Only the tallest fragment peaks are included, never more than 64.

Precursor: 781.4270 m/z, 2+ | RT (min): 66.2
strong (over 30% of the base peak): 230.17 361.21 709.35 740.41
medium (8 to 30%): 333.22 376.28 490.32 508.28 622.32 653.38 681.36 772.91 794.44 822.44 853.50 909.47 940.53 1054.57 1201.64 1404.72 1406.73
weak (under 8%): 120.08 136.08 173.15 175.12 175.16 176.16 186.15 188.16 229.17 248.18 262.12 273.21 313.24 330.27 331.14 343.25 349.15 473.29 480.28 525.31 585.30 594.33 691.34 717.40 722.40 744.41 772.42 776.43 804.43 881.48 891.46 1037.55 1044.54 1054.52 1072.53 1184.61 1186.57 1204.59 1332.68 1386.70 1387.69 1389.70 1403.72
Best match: (+229.16)-MFNSISYNK(+229.16)
Est. probability: 0.99
Could also be: -
Modified residues: a TMT 6/10/11-plex tag on the N-terminus and a TMT 6/10/11-plex tag on K9
Monoisotopic mass: 1560.8376 Da
Error: +1.2 ppm
Explained intensity: 81%
Bonds covered: 8 of 8
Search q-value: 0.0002
From protein: Aminopeptidase (Dmel\CG31198, Q8IN25)
Position in protein: 433-441
Organism: Drosophila melanogaster
Order not fixed by the main ion series: none
Marked peaks: imm F 120.08 | imm Y 136.08 | tag ion 230.17 | int(FN) 262.12 | int(FNS-H2O) 331.14 | a1 333.22 | int(FNS) 349.15 | b1 361.21 | y1 376.28 | y2-NH3 473.29 | a2 480.28 | y2 490.32 | b2 508.28 | a3 594.33 | b3 622.32 | y3 653.38 | a4 681.36 | b4-H2O 691.34 | b4 709.35 | y4-H2O 722.40 | y4 740.41 | precursor-H2O²⁺ 772.42 | precursor-NH3²⁺ 772.91 | a5 794.44 | b5-H2O 804.43 | b5 822.44 | y5 853.50 | a6 881.48 | b6-H2O 891.46 | b6 909.47 | y6 940.53 | y7-NH3 1037.55 | a7 1044.54 | b7-H2O 1054.52 | y7 1054.57 | b7 1072.53 | y8-NH3 1184.61 | b8 1186.57 | y8 1201.64

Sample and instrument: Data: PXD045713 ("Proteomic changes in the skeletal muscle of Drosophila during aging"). Sample: Drosophila melanogaster. Experimental condition: run type: fraction series; strain: w1118; material: thorax (skeletal muscle), male; mixed conditions: age 1 week and 8 weeks; fraction: 13. The digesting enzyme was trypsin. Run on Orbitrap Fusion, fragmented with HCD.